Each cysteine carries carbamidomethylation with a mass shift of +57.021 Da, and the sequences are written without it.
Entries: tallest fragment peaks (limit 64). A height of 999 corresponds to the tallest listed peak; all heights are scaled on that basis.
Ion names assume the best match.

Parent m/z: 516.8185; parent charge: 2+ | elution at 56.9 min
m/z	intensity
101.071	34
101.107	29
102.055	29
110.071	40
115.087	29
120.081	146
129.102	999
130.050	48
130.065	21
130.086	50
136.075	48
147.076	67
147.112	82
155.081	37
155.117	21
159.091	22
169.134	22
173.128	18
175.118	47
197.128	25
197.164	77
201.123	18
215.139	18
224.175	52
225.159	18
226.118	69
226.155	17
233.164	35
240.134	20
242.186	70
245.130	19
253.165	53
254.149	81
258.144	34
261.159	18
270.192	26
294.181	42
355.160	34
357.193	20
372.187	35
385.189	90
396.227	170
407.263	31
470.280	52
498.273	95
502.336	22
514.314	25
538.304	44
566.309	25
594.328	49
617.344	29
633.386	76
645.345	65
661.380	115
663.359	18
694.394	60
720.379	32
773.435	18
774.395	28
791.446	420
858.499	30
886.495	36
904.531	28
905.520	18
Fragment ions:
147.11: y1 +K
294.18: y2 +F
407.26: y3 +L
538.30: y4 +M
694.39: y6 +GV
791.45: y7 +P
396.23: y7(2+)
904.53: y8 +L
242.19: b2 +KL
129.10: y1-18
130.09: y1-17
224.18: b2-18
225.16: b2-17
101.11: a1
254.15: int PGV
385.19: int PGVM
498.27: int PGVML
645.35: int PGVMLF
120.08: imm F
Candidate peptides:
#1 KLPGVMLFK (confident)
Mods: none
Formula: C50H85N11O10S
Calculated monoisotopic mass: 1031.6202 Da
Matched intensity: 62%
Protein match: 1-phosphatidylinositol 4,5-bisphosphate phosphodiesterase zeta-1 (PLCZ1, Q86YW0)
Organism: Homo sapiens

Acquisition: Species: Homo sapiens. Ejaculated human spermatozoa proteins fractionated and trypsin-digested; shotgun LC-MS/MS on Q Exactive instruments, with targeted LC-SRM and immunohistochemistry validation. Digestion: trypsin. Fragmentation technique: HCD.